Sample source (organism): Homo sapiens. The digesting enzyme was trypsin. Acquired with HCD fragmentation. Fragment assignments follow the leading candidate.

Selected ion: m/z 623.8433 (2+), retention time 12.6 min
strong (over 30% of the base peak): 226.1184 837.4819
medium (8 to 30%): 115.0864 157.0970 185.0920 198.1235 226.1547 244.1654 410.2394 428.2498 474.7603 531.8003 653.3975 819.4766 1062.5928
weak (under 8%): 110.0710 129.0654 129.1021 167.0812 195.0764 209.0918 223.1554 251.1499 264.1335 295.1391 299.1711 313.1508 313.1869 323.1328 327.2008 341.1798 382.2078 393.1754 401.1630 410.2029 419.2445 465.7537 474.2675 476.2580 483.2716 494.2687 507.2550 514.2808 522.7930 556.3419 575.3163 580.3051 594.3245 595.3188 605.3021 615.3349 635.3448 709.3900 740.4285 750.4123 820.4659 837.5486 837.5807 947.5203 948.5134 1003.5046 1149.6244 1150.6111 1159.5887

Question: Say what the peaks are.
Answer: 244.1654 = y(2) +PK, 428.2498 = y(4) +PS, 556.3419 = y(5) +K, 653.3975 = y(6) +P, 327.2008 = y(6)^2+, 740.4285 = y(7) +S, 837.4819 = y(8) +P, 419.2445 = y(8)^2+, 483.2716 = y(9)^2+ +Q, 1062.5928 = y(10) +P, 531.8003 = y(10)^2+, 1149.6244 = y(11) +S, 575.3163 = y(11)^2+, 185.0920 = b(2) +PS, 410.2029 = b(4) +PQ, 507.2550 = b(5) +P, 129.1021 = y(1)-H2O, 226.1547 = y(2)-H2O, 313.1869 = y(3)-H2O, 410.2394 = y(4)-H2O, 819.4766 = y(8)-H2O, 948.5134 = y(9)-NH3, 474.2675 = y(9)-H2O^2+, 474.7603 = y(9)-NH3^2+, 522.7930 = y(10)-H2O^2+, 167.0812 = b(2)-H2O, 264.1335 = b(3)-H2O, 393.1754 = b(4)-NH3, 157.0970 = a(2), 382.2078 = a(4), 615.3349 = precursor-NH3^2+, 198.1235 = int(PQ-CO), 226.1184 = int(PQ), 295.1391 = int(SPQ-H2O), 313.1508 = int(SPQ), 594.3245 = int(PSPKPS)

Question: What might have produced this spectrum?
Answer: PSPQPSPKPSPK, probability 0.99

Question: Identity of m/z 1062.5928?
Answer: mz=1062.5928; ion=y(10); description=the last 10 residues (PQPSPKPSPK), charge 1+

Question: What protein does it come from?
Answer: Leiomodin-1 (LMOD1, P29536), residues 511 to 522.